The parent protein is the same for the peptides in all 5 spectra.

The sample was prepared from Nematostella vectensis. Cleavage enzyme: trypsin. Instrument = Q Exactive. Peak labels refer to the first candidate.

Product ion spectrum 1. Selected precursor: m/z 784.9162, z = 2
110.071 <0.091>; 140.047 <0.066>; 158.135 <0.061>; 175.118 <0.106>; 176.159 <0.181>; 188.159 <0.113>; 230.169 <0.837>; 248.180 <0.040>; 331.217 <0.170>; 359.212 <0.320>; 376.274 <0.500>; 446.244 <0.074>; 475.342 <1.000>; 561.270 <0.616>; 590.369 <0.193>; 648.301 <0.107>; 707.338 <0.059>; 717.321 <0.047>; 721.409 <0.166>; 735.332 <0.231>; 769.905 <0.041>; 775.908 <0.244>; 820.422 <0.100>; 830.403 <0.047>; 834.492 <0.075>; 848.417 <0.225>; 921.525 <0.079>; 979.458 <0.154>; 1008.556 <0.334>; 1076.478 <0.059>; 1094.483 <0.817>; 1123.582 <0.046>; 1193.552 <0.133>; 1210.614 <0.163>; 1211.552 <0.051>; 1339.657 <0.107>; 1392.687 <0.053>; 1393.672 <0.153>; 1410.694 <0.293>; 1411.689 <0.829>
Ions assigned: 376.27 y(1), 475.34 y(2), 590.37 y(3), 721.41 y(4), 834.49 y(5), 921.53 y(6), 1008.56 y(7), 1123.58 y(8), 1210.61 y(9), 359.21 b(1), 446.24 b(2), 561.27 b(3), 648.30 b(4), 735.33 b(5), 848.42 b(6), 979.46 b(7), 1094.48 b(8), 1193.55 b(9), 717.32 b(5)-H2O, 830.40 b(6)-H2O, 1076.48 b(8)-H2O, 331.22 a(1), 707.34 a(5), 820.42 a(6), 775.91 p-H2O²⁺, 230.17 tag ion
Best hit: [+229.1629]-ESDSSLMDVK[+229.1629]
Certainty: 0.99

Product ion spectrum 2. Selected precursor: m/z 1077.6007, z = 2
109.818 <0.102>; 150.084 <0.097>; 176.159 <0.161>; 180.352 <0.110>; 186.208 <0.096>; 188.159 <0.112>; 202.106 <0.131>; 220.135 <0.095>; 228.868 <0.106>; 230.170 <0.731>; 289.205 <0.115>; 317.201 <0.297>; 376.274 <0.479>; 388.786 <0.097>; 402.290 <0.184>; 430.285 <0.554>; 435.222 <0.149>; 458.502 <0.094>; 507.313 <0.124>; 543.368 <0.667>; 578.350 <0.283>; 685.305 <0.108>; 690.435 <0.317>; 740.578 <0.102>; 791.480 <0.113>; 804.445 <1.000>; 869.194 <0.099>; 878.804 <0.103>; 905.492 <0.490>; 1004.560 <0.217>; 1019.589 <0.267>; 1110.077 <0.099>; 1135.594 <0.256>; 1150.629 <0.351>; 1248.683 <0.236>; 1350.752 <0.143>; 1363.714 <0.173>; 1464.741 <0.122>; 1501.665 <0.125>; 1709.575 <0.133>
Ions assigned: 376.27 y(1), 507.31 y(2), 578.35 y(3), 804.45 y(5), 905.49 y(6), 1004.56 y(7), 1135.59 y(8), 1248.68 y(9), 1363.71 y(10), 317.20 b(1), 430.29 b(2), 543.37 b(3), 690.44 b(4), 791.48 b(5), 1019.59 b(7), 1150.63 b(8), 1350.75 b(10), 289.21 a(1), 402.29 a(2), 230.17 tag ion
Best hit: [+229.1629]-SILFTDIMVTPEAMK[+229.1629]
Certainty: 0.99

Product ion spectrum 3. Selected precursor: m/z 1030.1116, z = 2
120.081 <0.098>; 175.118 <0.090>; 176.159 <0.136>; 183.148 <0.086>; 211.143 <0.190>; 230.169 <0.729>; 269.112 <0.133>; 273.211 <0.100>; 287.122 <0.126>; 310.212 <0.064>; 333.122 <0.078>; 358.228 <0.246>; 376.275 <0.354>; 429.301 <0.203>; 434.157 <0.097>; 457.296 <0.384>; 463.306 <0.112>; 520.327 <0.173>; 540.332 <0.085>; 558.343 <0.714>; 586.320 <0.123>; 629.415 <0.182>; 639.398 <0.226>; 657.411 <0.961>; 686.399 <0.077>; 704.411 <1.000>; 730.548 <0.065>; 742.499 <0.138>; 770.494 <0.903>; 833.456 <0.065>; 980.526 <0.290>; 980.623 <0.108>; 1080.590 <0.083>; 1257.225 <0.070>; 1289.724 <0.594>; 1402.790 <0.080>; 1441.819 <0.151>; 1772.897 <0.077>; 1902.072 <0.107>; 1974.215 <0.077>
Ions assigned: 376.28 y(1), 463.31 y(2), 520.33 y(3), 704.41 y(5), 833.46 y(6), 980.53 y(7), 1289.72 y(10), 358.23 b(2), 457.30 b(3), 558.34 b(4), 657.41 b(5), 770.49 b(6), 980.62 b(8), 686.40 y(5)-H2O, 540.33 b(4)-H2O, 639.40 b(5)-H2O, 273.21 a(1), 429.30 a(3), 629.42 a(5), 742.50 a(6), 183.15 IP-CO internal, 211.14 IP internal, 310.21 VIP internal, 586.32 PLVFE internal, 120.08 imm. F, 230.17 tag ion
Best hit: [+229.1629]-AGVTVIPLVFEPSGSK[+229.1629]
Certainty: 0.99

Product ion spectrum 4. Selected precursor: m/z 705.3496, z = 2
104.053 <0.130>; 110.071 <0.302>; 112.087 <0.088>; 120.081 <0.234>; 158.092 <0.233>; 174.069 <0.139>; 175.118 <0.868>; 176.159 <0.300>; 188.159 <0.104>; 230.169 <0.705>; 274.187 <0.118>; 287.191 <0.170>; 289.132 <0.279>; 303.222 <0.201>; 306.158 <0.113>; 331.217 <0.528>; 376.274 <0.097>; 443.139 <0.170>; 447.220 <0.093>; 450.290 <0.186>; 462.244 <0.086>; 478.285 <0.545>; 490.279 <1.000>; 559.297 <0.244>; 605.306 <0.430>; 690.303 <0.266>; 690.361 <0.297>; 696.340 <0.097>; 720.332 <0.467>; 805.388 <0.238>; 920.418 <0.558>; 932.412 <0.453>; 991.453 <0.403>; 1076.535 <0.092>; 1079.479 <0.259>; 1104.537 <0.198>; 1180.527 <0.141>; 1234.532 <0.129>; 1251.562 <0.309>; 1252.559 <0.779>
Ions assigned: 175.12 y(1), 306.16 y(2), 490.28 y(4), 605.31 y(5), 720.33 y(6), 932.41 y(8), 1079.48 y(9), 331.22 b(1), 478.29 b(2), 690.36 b(4), 805.39 b(5), 920.42 b(6), 991.45 b(7), 1104.54 b(8), 158.09 y(1)-NH3, 289.13 y(2)-NH3, 303.22 a(1), 450.29 a(2), 696.34 p-H2O²⁺, 443.14 PDDD internal, 104.05 imm. M, 112.09 imm. R-NH3, 120.08 imm. F, 230.17 tag ion
Best hit: [+229.1629]-TFPDDDALMR
Certainty: 0.99

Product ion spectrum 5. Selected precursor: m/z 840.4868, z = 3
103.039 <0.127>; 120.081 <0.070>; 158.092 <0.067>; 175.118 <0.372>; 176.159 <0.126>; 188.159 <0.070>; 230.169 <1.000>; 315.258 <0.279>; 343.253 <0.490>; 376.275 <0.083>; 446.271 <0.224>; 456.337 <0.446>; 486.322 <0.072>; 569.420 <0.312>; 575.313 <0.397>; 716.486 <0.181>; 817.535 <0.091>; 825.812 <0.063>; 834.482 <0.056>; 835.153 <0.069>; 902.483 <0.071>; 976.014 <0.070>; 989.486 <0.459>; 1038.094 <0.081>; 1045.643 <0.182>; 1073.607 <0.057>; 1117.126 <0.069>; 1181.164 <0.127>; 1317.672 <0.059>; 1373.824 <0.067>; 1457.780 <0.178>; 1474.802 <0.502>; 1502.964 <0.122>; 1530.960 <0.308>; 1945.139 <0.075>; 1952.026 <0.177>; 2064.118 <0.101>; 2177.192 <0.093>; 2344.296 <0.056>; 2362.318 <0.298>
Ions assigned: 175.12 y(1), 446.27 y(4), 575.31 y(5), 989.49 y(9), 1474.80 y(11), 902.48 y(14)²⁺, 976.01 y(15)²⁺, 2064.12 y(16), 2177.19 y(17), 343.25 b(1), 456.34 b(2), 569.42 b(3), 716.49 b(4), 817.54 b(5), 1045.64 b(7), 1530.96 b(9), 1945.14 b(13), 158.09 y(1)-NH3, 1457.78 y(11)-NH3, 315.26 a(1), 1502.96 a(9), 834.48 p-H2O³⁺, 486.32 QK[+229.1629] internal, 120.08 imm. F, 230.17 tag ion
Best hit: [+229.1629]-ILIFTLDQK[+229.1629]PTTDEASIR
Certainty: 0.99

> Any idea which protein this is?
VWFA domain-containing protein (NEMVEDRAFT_v1g207953, A7S7E3).